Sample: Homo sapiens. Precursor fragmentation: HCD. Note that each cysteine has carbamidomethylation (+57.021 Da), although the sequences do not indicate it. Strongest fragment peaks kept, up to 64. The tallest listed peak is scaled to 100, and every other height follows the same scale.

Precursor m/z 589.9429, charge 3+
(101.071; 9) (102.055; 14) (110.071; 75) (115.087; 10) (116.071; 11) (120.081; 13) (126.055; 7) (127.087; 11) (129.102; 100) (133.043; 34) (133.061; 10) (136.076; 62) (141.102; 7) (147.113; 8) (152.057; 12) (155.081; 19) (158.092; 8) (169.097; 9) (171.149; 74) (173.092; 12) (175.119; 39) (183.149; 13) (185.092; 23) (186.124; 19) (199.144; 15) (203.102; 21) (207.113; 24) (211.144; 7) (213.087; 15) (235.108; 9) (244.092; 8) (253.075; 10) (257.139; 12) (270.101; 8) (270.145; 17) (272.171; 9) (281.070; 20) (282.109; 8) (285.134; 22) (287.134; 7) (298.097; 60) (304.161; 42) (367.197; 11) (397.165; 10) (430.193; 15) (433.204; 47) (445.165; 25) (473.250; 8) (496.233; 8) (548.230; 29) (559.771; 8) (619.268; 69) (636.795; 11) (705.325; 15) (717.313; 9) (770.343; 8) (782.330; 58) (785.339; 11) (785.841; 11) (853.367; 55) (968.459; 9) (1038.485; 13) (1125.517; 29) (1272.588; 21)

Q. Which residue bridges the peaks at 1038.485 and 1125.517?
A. For a gap of 87.032, the match is serine (S), with residue mass 87.032.

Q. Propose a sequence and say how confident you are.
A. VVCHFSGKAYADEER, probability 99%

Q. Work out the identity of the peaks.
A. y1 (175.119), y2 (304.161), y3 (433.204), y4 (548.230), y5 (619.268), y6 (782.330), y7 (853.367), y9 (1038.485), y10 (1125.517), y11 (1272.588), y11^2 (636.795), y12^2 (705.325), y13^2 (785.339), b2 (199.144), b4 (496.233), y1-17 (158.092), y2-17 (287.134), a2 (171.149), GK internal (186.124), FS-28 internal (207.113), FS internal (235.108), HF-28 internal (257.139), CH-28 internal (270.101), HF internal (285.134), CH internal (298.097), VCH internal (397.165), CHF internal (445.165), immonium E (102.055), immonium H (110.071), immonium F (120.081), immonium C(cam) (133.043), immonium Y (136.076), y13^2 iso1 (785.841)

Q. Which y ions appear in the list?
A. y1, y2, y3, y4, y5, y6, y7, y9, y10, y11, y12 and y13.

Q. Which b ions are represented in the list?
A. b2 and b4.

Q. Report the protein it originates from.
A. Cysteine-rich motor neuron 1 protein (CRIM1, Q9NZV1), residues 817 to 831.